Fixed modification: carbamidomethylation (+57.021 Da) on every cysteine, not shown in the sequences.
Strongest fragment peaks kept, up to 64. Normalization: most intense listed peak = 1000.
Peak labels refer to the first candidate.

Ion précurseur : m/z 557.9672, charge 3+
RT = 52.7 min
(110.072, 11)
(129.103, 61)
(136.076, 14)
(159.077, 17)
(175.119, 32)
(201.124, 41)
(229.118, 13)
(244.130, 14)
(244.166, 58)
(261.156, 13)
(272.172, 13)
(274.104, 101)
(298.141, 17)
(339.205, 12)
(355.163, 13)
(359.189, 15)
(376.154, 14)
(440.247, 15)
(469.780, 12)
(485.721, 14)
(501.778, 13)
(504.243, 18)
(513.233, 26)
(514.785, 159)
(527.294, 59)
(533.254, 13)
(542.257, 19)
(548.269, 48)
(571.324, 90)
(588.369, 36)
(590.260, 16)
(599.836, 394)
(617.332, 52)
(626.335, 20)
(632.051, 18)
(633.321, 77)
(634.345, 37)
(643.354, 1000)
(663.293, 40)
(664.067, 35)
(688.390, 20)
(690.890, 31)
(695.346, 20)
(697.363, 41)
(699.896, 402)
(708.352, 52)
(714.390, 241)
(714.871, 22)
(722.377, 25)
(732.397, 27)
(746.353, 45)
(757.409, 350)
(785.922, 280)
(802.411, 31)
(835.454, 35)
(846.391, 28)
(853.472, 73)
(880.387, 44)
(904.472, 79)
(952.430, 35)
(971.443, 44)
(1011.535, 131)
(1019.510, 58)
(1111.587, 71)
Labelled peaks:
| m/z | ion |
|---|---|
| 175.12 | y1 +R |
| 617.33 | y6 |
| 714.39 | y7 +P |
| 514.79 | y10^2 +GTR |
| 571.32 | y11^2 +I |
| 599.84 | y12^2 +G |
| 643.35 | y13^2 +S |
| 699.90 | y14^2 +L |
| 757.41 | y15^2 +D |
| 785.92 | y16^2 +G |
| 159.08 | b2 +TG |
| 274.10 | b3 +D |
| 697.36 | y7-17 |
| 853.47 | y8-17 |
| 1011.54 | y10-17 |
| 634.35 | y13-18^2 |
| 690.89 | y14-18^2 |
| 513.23 | b6-18 |
| 201.12 | LS internal |
| 229.12 | DL internal |
Likeliest peptide: TGDLSGIGTRPGSAVQR (prob. 99%)
Modifications: none
Formula: C68H118N24O25
Calculated monoisotopic mass: 1670.8700 Da
Precursor mass error: +5.8 ppm
Matched intensity: 72%
Bond coverage: 10 of 16
Organism: Toxoplasma gondii
Precursor neutral mass: 1670.880 Da

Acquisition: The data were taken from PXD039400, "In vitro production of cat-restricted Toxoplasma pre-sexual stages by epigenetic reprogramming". The study covers Homo sapiens and Toxoplasma gondii RH. Conditions of this sample: strain: RH AP2XII-1 mAID / AP2XI-2 mAID; material: infected human foreskin fibroblast cells; genotype: AP2XII-1 and AP2XI-2 conditional double knockdown (auxin-inducible degron); treatment: indole-3-acetic acid (AP2 depletion); time: 48 h; medium: DMEM with 10% fetal bovine serum. The enzyme used for digestion was trypsin. Data acquired on Q Exactive HF.